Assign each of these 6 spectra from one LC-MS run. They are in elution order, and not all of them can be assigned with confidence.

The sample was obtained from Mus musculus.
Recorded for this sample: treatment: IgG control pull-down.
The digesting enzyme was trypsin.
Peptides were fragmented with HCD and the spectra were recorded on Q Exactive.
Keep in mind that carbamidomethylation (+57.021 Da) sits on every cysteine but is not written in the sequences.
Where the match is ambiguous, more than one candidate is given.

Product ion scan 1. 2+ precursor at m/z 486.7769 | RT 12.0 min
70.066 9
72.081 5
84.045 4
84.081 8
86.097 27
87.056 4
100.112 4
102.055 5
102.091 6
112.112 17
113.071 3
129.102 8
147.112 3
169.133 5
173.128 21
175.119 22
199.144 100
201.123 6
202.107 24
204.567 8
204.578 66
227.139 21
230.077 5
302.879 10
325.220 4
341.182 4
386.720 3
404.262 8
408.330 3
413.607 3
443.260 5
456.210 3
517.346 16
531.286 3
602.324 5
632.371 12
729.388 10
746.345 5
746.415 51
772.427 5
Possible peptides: unknown
Neutral mass: 971.539 Da

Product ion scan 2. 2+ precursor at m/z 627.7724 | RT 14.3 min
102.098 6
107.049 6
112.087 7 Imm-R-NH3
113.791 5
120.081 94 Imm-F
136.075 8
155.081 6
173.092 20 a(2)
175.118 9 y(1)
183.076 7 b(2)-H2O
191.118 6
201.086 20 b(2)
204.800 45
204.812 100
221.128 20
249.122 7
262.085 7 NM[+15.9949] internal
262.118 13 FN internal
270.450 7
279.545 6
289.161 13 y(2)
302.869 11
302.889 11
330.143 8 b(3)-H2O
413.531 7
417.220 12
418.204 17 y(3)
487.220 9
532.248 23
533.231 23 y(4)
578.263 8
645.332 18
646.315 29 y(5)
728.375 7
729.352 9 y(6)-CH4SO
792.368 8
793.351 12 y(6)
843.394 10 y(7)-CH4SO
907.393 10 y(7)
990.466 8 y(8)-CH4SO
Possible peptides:
* EAFNM[+15.9949]IDQ[+0.9840]NR (moderate)
* EAFN[+0.9840]M[+15.9949]IDQNR (very weak)
Too few site-determining ions to place the modification firmly.
Neutral mass: 1253.530 Da

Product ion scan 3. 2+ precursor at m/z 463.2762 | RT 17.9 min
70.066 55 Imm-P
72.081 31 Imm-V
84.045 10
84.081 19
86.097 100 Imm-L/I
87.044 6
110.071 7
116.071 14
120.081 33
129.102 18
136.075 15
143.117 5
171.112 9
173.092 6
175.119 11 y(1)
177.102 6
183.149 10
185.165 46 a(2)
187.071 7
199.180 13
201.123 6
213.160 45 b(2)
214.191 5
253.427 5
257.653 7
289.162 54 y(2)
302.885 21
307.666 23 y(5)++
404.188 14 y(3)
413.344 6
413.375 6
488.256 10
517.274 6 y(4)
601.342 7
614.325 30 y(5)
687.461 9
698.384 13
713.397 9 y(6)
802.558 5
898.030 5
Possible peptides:
* IVVPLN[+0.9840]NR (very strong)
Bond coverage: 6 of 7
Protein match: Immunoglobulin J chain (Jchain, P01592)
Residues: 61-68
Species: Mus musculus
Neutral mass: 924.538 Da

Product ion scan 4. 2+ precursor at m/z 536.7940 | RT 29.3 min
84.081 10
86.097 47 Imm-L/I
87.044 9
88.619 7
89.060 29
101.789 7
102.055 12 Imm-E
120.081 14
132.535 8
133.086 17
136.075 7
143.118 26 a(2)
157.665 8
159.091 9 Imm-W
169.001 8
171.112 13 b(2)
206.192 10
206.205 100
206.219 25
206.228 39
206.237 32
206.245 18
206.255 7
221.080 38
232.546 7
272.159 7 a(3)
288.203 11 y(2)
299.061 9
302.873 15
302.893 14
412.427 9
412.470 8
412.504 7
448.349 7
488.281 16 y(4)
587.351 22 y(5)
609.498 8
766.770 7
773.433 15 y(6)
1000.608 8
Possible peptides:
* GLEWVAEIR (moderate)
* GLEWVAQ[+0.9840]IR (very weak)
Different peptides fit this precursor.
Neutral mass: 1071.573 Da

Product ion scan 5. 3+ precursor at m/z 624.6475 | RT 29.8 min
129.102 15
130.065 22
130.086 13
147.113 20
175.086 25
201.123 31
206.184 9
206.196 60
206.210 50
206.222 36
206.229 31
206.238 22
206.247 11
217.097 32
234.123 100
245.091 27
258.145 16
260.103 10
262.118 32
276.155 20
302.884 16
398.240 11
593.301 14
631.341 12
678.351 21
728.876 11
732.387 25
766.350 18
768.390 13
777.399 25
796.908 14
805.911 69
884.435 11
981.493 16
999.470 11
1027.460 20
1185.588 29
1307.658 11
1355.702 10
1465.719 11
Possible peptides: no reliable match
Neutral mass: 1870.921 Da

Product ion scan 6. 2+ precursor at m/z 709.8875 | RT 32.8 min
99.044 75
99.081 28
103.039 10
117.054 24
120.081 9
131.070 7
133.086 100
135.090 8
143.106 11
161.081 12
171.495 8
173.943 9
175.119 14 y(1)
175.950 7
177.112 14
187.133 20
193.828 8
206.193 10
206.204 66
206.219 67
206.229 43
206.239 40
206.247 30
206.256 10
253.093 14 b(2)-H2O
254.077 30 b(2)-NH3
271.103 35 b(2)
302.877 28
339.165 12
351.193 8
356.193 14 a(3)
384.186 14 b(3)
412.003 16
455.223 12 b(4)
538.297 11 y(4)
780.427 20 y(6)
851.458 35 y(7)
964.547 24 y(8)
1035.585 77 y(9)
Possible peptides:
* [+42.0106]-NNIALALEVTYR (moderate)
Neutral mass: 1417.760 Da